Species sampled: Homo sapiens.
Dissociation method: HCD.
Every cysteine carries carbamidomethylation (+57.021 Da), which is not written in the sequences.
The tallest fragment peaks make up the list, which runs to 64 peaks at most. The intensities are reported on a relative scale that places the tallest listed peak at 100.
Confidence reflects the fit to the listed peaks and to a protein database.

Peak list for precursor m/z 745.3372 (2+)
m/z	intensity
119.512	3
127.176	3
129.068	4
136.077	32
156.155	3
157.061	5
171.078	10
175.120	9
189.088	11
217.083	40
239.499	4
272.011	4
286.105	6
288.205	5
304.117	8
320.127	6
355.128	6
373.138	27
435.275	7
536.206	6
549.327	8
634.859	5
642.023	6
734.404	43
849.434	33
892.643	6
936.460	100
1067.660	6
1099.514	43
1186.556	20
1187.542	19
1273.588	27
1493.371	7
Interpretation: TDSSYSDANNFIR, 0.99
Modified residues: none | Calculated monoisotopic mass: 1488.6481 Da | Cleavages seen: 9 of 12 | Protein's organism: Homo sapiens | Observed mass: 1488.660 Da | Residues whose order the peaks leave open: T1-D2, A8-N10
Peak labels: 175.120 y1, 288.205 y2, 435.275 y3, 734.404 y6, 849.434 y7, 936.460 y8, 1099.514 y9, 1186.556 y10, 1273.588 y11, 217.083 b2, 304.117 b3, 286.105 b3-H2O, 373.138 b4-H2O, 536.206 b5-H2O, 189.088 a2, 136.077 imm(Y)